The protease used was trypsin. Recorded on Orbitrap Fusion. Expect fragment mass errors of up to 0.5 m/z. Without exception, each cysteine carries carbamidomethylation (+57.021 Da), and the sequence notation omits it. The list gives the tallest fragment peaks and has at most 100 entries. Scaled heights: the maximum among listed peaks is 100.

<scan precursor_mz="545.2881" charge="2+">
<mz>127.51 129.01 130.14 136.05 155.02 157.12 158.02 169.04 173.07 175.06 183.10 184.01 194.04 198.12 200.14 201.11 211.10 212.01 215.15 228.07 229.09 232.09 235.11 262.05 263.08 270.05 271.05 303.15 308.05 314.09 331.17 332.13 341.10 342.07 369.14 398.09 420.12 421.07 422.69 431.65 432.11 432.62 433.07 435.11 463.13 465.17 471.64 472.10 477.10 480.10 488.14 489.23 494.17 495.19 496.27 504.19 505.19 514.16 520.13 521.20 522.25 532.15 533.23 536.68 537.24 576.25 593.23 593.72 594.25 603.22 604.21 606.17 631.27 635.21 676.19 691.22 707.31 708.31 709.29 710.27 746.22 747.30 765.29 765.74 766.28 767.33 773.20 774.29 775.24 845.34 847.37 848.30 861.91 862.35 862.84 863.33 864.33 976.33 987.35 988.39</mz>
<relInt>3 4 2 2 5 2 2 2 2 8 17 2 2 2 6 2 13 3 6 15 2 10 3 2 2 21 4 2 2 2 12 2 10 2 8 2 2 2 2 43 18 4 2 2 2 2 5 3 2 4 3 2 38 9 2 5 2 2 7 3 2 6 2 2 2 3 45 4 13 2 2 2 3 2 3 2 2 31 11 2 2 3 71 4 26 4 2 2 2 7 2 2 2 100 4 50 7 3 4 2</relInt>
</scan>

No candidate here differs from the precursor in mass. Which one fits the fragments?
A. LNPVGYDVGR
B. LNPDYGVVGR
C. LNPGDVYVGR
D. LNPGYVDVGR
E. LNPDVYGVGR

Select C (LNPGDVYVGR).

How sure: 99%
Peak annotations:
136.05	imm(Y)
175.06	y1
200.14	a2
211.10	b2-NH3
215.15	y2-NH3
228.07	b2
232.09	y2
314.09	y3-NH3
331.17	y3
431.65	y8²⁺
494.17	y4
495.19	y4 M+1
576.25	y5-NH3
593.23	y5
708.31	y6
709.29	y6 M+1
747.30	y7-H2O
765.29	y7
845.34	y8-NH3
862.35	y8